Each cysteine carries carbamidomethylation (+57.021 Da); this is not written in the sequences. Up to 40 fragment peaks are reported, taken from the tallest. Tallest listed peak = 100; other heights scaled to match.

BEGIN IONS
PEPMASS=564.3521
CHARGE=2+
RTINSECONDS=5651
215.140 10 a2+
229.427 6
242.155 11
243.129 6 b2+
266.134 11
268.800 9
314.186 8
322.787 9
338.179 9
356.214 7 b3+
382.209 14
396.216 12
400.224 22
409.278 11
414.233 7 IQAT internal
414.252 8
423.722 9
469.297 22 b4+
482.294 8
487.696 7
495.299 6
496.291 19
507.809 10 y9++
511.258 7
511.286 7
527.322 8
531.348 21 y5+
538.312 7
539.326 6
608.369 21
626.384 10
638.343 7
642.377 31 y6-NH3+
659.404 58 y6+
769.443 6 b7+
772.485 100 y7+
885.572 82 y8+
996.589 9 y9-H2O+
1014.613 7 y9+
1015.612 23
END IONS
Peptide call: IEIIQATVIK, 99%
PTMs: none
Bond coverage: 6 of 9
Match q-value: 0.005
From protein: Major vault protein (MVP, Q3SYU9)
Location: 160-169
Species: Bos taurus
Neutral mass: 1126.690 Da
Cleavage: one end was not made by the enzyme
Order taken from the database: A6-T7, V8-K10

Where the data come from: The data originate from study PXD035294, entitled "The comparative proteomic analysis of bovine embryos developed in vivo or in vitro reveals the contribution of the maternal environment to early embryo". Organism(s): Bos taurus. The study compares the proteome of bovine embryos developed in vivo (recovered from superovulated, inseminated donors) with embryos produced in vitro, to assess the maternal contribution to early development. Pools of 4 grade-1 embryos at five stages (4-6 cell, 8-12 cell, morula, compact morula, blastocyst) were analysed by label-free quantitative nanoLC-MS/MS, with 3-4 pools per origin and stage. Experimental condition: material: pool of 4 embryos; time: 8-12 cell stage. Digestion enzyme: trypsin. MS/MS acquired on timsTOF.